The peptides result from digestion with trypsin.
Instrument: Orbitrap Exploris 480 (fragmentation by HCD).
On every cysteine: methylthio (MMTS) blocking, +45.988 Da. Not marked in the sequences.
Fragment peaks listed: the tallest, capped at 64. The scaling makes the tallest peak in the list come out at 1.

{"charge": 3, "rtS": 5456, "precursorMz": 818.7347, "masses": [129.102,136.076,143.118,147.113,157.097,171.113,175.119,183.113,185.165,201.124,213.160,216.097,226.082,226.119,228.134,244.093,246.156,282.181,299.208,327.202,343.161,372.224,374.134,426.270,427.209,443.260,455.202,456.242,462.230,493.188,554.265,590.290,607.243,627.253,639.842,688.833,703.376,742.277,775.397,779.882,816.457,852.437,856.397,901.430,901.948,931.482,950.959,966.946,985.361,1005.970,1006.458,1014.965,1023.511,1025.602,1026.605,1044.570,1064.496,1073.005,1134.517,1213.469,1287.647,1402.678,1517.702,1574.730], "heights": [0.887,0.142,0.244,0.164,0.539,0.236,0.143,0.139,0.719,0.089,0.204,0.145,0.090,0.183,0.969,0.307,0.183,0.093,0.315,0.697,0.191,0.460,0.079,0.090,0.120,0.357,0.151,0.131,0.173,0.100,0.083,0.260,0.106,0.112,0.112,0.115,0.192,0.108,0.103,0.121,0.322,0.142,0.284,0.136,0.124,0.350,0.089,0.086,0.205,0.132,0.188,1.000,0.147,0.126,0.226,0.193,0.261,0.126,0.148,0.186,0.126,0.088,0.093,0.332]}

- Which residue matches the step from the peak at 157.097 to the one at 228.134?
  Taking the difference yields 71.037, in agreement with alanine (A), residue mass 71.037.

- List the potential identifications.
  GVAVVPGYHGDDQDIDLLQSEAR [very high, 99%]

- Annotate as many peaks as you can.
  175.12: y1+ | 246.16: y2+ | 462.23: y4+ | 590.29: y5+ | 703.38: y6+ | 816.46: y7+ | 931.48: y8+ | 1044.57: y9+ | 1287.65: y11+ | 1402.68: y12+ | 1517.70: y13+ | 1574.73: y14+ | 856.40: y15++ | 1014.97: y18++ | 1064.50: y19++ | 157.10: b2+ | 228.13: b3+ | 327.20: b4+ | 426.27: b5+ | 1006.46: y18-NH3++ | 129.10: a2+ | 299.21: a4+ | 143.12: VA-CO internal | 171.11: VA internal | 216.10: QS internal | 244.09: DQ internal | 455.20: PGYH internal | 627.25: PGYHGD internal | 136.08: Imm-Y

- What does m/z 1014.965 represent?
  You are looking at y18++ at m/z 1014.965, which corresponds to the last 18 residues (PGYHGDDQDIDLLQSEAR), charge 2+.

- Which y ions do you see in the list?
  y1, y2, y4, y5, y6, y7, y8, y9, y11, y12, y13, y14, y15, y18 and y19.

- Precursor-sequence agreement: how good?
  Theoretical m/z 818.7347; mass error 0.0 ppm.

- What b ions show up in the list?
  b2, b3, b4 and b5.